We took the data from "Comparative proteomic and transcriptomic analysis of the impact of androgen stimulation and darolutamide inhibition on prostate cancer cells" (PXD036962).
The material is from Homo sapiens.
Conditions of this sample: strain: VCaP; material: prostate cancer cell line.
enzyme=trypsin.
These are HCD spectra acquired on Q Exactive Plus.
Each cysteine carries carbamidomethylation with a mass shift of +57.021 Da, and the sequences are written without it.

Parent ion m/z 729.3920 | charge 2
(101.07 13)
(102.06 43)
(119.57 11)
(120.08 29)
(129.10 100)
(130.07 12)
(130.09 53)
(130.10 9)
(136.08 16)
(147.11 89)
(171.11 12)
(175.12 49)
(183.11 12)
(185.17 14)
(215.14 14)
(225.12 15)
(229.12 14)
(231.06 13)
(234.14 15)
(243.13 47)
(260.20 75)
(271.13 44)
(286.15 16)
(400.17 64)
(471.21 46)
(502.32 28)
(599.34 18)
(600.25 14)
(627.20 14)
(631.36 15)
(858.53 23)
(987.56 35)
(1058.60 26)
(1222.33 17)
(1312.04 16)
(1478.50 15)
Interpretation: (+27.99)-EIEAEKVELELK, 90%
Calculated monoisotopic mass: 1456.7661 Da
Precursor error: +2.3 ppm
Precursor neutral mass: 1456.769 Da
Annotation: 147.11: y1, 260.20: y2, 502.32: y4, 631.36: y5, 858.53: y7, 987.56: y8, 1058.60: y9, 271.13: b2, 400.17: b3, 471.21: b4, 600.25: b5, 129.10: y1-H2O, 130.09: y1-NH3, 243.13: a2, 229.12: internal VE, 102.06: E immonium